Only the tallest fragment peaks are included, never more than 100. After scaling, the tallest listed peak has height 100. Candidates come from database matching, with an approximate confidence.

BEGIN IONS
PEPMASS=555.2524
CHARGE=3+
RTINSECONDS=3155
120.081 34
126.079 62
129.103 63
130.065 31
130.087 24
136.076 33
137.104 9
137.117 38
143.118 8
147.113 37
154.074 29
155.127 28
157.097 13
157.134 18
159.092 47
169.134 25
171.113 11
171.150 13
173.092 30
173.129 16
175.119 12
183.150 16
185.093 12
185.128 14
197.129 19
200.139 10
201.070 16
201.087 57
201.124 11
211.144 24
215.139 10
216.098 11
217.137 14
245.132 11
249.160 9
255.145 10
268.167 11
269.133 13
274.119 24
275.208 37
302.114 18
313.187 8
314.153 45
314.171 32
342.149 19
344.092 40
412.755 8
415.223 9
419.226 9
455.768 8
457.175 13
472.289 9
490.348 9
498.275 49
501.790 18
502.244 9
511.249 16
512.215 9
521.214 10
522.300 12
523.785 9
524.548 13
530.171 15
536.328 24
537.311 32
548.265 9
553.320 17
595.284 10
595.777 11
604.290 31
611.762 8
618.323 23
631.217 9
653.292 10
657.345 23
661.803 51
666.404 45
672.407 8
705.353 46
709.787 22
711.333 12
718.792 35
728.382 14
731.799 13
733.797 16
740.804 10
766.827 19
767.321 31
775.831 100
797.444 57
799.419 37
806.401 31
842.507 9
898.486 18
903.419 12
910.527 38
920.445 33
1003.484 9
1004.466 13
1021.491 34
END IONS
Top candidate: IC(+125.05)DWTNTSNNDKK
P(correct): 0.99
Runners-up: -
Elemental formula: C69H106N20O26S
Calculated monoisotopic mass: 1662.7308 Da
Explained intensity: 36%
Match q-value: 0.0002
From protein: Eukaryotic translation initiation factor 3 subunit D-1 (eIF3d1, Q9VCK0)
Location: 52-64
Precursor neutral mass: 1662.735 Da
Annotated peaks: 147.113: y1, 275.208: y2, 618.323: y5, 705.353: y6, 806.401: y7, 920.445: y8, 1021.491: y9, 511.249: y9 2+, 604.290: y10 2+, 661.803: y11 2+, 775.831: y12 2+, 342.149: b2, 457.175: b3, 129.103: y1-H2O, 130.087: y1-NH3, 903.419: y8-NH3, 1003.484: y9-H2O, 1004.466: y9-NH3, 502.244: y9-H2O 2+, 595.284: y10-H2O 2+, 595.777: y10-NH3 2+, 653.292: y11-NH3 2+, 766.827: y12-H2O 2+, 767.321: y12-NH3 2+, 314.153: a2, 530.171: internal C(+125.05)DW, 631.217: internal C(+125.05)DWT, 159.092: imm W

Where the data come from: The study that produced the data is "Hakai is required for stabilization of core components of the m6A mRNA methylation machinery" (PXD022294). The sample was taken from Drosophila melanogaster. Sample conditions: strain: S2R+; material: cells; silac mix: Hakai knockdown (heavy) vs lacZ control knockdown (light), forward. Enzyme used for proteolysis: trypsin. Data were collected with HCD fragmentation on Q Exactive Plus.